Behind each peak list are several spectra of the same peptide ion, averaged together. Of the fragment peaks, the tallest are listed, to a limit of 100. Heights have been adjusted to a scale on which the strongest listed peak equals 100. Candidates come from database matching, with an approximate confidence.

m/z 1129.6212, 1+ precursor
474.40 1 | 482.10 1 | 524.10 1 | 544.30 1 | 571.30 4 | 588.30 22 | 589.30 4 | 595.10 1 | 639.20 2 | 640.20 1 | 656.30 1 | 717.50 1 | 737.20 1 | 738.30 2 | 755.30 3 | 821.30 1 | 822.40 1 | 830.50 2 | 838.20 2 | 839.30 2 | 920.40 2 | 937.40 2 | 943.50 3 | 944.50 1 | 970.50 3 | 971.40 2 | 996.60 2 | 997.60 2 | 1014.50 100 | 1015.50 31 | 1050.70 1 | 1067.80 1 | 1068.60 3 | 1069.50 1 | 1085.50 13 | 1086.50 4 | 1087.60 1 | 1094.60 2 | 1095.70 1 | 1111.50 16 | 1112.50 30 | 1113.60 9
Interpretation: DALLENVTVR
Confidence: firm, 99%
Modifications: none | Formula: C48H84N14O17 | Calculated monoisotopic mass: 1128.6139 Da | Bonds covered: 4 of 9 | Protein match: Phosphoenolpyruvate carboxykinase (ATP) (pckA, P22259) | Protein positions: 307-316 | Taxon: Escherichia coli | Order taken from the database: L3-E5, N6-V7, T8-R10
Ion assignments:
- y9, 1014.50
- y9 M+1, 1015.50
- precursor-17, 1112.50
- y5, 588.30
- precursor-18, 1111.50
- y5 M+1, 589.30
- y8, 943.50
- b7, 755.30
- b9-18, 937.40
- y8 M+1, 944.50

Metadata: The sample was prepared from Escherichia coli. Fragmentation technique: CID. Fragment m/z values are accurate only to about 0.5.